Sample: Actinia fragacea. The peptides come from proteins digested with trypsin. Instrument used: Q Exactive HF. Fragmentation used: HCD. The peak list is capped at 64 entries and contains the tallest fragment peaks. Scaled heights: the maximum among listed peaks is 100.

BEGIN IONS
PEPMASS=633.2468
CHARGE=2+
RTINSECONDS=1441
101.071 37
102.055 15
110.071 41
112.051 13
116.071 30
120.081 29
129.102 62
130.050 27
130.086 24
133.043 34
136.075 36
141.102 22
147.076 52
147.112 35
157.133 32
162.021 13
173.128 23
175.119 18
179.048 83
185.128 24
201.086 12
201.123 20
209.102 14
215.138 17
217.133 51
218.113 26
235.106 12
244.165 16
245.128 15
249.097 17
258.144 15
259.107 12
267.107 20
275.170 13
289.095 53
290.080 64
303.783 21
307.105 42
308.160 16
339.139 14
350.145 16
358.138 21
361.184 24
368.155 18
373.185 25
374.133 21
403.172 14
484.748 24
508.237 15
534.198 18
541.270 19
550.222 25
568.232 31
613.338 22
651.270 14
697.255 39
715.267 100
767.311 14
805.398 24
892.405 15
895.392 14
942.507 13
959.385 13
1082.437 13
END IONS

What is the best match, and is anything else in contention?
- EHTAEM(ox)PFQC(cam) (99%)

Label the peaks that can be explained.
101.071 → imm Q
102.055 → a(1)
110.071 → imm H
120.081 → imm F
133.043 → imm C(cam)
179.048 → y(1)
249.097 → b(2)-H2O
267.107 → b(2)
289.095 → y(2)-H2O
290.080 → y(2)-NH3
307.105 → y(2)
350.145 → b(3)-H2O
358.138 → b(6)++
368.155 → b(3)
373.185 → int. PFQ
374.133 → int. EM(ox)P
534.198 → y(4)-NH3
550.222 → b(5)-H2O
568.232 → b(5)
651.270 → b(6)-CH4SO
697.255 → b(6)-H2O
715.267 → b(6)
895.392 → b(8)-CH4SO
959.385 → b(8)

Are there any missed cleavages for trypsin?
The peptide contains none.

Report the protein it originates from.
ZP domain-containing protein-like (LOC116301744, A0A6P8IIX3, Actinia tenebrosa), residues 128 to 137.